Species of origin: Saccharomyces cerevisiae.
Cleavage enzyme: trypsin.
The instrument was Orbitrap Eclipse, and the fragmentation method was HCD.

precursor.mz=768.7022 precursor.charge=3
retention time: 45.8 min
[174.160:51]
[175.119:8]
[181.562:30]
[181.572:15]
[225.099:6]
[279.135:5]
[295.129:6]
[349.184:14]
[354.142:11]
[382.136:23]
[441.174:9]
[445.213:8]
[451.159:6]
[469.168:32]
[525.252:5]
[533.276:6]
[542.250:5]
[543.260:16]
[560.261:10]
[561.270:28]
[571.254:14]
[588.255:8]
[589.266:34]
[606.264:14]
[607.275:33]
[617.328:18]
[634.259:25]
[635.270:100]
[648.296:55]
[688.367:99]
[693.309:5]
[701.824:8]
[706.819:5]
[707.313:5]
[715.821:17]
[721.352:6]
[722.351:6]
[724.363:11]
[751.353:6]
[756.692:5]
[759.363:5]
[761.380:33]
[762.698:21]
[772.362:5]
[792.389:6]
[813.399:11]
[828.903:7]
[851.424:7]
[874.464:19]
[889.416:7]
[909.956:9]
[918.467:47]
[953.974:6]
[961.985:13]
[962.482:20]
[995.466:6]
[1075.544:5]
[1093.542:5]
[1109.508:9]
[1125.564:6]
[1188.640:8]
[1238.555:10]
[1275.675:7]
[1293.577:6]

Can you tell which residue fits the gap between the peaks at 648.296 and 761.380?
The two peaks differ by 113.084; this matches leucine or isoleucine (L/I), residue mass 113.084.

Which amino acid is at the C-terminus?
Arginine, symbol R.

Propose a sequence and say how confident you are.
[+42.0106]-SDHSPISNK[+42.0106]ENHLLPSDSSR - very strong, 99%

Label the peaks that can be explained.
- y(6), 648.296
- y(16)(2+), 918.467
- y(7), 761.380
- b(4), 469.168
- b(3), 382.136
- prec-H2O(3+), 762.698
- y(17)(2+) iso1, 962.482
- y(8), 874.464
- b(12)(2+), 715.821
- y(3), 349.184
- y(17)(2+), 961.985
- y(14)(2+), 813.399
- a(3), 354.142
- y(16)-NH3(2+), 909.956
- a(4), 441.174
- y(1), 175.119
- b(14)(2+), 828.903
- y(10), 1125.564
- b(11), 1293.577
- b(4)-H2O, 451.159
- b(12)-NH3(2+), 707.313
- b(12)-H2O(2+), 706.819
- b(13)(2+), 772.362

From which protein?
Polyamine transporter 1 (TPO1, Q07824), residues 2 to 21.